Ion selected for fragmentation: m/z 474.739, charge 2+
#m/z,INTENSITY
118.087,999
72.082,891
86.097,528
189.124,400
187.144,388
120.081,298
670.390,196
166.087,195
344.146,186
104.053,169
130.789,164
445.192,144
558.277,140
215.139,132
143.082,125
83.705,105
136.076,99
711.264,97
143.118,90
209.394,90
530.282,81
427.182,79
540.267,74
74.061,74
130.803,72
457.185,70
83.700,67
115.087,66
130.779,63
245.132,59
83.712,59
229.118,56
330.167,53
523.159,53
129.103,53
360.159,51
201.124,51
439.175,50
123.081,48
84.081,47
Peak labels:
| m/z | ion |
|---|---|
| 118.087 | y1 +V |
| 189.124 | y2 +A |
| 215.139 | b2 +TL |
| 330.167 | b3 +D |
| 445.192 | b4 +D |
| 558.277 | b5 +I |
| 427.182 | b4-H2O |
| 540.267 | b5-H2O |
| 74.061 | a1 |
| 187.144 | a2 |
| 530.282 | a5 |
| 115.087 | internal AA-CO |
| 143.082 | internal AA |
| 201.124 | internal LD-CO |
| 229.118 | internal LD |
| 245.132 | internal IM |
| 344.146 | internal LDD |
| 360.159 | internal DIM |
| 72.082 | imm V |
| 86.097 | imm L/I |
| 104.053 | imm M |
Possible sequences:
  TLDDIMAAV: 99%
Modified residues: none
Explained intensity: 71%
Bond coverage: 6 of 8
Organism: Homo sapiens
Precursor neutral mass: 947.463 Da
Order taken from the database: T1-L2, M6-A7

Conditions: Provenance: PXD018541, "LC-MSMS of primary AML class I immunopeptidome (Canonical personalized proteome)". The sample was obtained from Homo sapiens. Sample conditions: material: leukemic blasts; clinical group: acute myeloid leukemia; extract: MHC class I peptides. The peptides were not produced by a protease digestion step. The measurements were made on Q Exactive HF.